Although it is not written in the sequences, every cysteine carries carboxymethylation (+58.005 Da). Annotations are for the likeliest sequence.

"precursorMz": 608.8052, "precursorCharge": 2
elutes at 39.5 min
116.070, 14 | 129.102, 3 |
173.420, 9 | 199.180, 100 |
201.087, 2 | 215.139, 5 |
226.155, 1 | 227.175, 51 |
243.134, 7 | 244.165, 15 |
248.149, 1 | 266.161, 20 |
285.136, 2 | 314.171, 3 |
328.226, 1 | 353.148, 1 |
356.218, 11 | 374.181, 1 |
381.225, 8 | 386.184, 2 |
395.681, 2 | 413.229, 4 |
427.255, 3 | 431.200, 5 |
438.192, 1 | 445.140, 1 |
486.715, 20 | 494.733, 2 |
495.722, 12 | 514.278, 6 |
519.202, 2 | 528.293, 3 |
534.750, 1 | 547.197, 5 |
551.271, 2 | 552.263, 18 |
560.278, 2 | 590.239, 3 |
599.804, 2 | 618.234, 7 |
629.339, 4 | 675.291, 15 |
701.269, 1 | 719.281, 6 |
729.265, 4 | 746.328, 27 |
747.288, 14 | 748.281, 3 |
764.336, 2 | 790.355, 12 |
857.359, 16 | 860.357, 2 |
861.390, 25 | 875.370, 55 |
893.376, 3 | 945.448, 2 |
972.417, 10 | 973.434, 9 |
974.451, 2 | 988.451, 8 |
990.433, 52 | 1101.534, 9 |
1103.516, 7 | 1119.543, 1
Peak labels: 116.070 y(1), 244.165 y(2), 381.225 y(3), 528.293 y(4), 629.339 y(5), 790.355 y(6), 395.681 y(6)²⁺, 861.390 y(7), 431.200 y(7)²⁺, 990.433 y(8), 495.722 y(8)²⁺, 1103.516 y(9), 552.263 y(9)²⁺, 227.175 b(2), 356.218 b(3), 427.255 b(4), 973.434 b(8), 1101.534 b(9), 551.271 b(9)²⁺, 226.155 y(2)-H2O, 972.417 y(8)-H2O, 486.715 y(8)-H2O²⁺, 199.180 a(2), 328.226 a(3), 945.448 a(8), 599.804 parent-H2O²⁺, 201.087 internal EA, 215.139 internal LE-CO, 243.134 internal LE, 266.161 internal HK, 285.136 internal FH, 314.171 internal LEA, 386.184 internal TFH, 413.229 internal FHK, 514.278 internal TFHK, 547.197 internal CTFH
Hits: {"LLEACTFHKP": "very strong"}
Mods: only the fixed ones | Precursor error: +0.0 ppm | Intensity explained: 70% | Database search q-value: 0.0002 | Species: Bos taurus | Observed mass: 1215.596 Da

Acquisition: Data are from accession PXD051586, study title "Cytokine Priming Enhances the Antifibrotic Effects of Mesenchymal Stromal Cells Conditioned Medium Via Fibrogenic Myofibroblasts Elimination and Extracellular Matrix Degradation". Species of origin: Homo sapiens. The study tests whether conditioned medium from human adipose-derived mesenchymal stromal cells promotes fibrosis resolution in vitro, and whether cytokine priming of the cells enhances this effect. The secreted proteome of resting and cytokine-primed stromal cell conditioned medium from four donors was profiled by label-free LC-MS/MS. Sample conditions: strain: adipose-derived mesenchymal stromal cells; material: conditioned medium; treatment: none (resting); extract: proteins retained on 3 kDa filter. Cleavage enzyme: trypsin. The instrument was Orbitrap Fusion.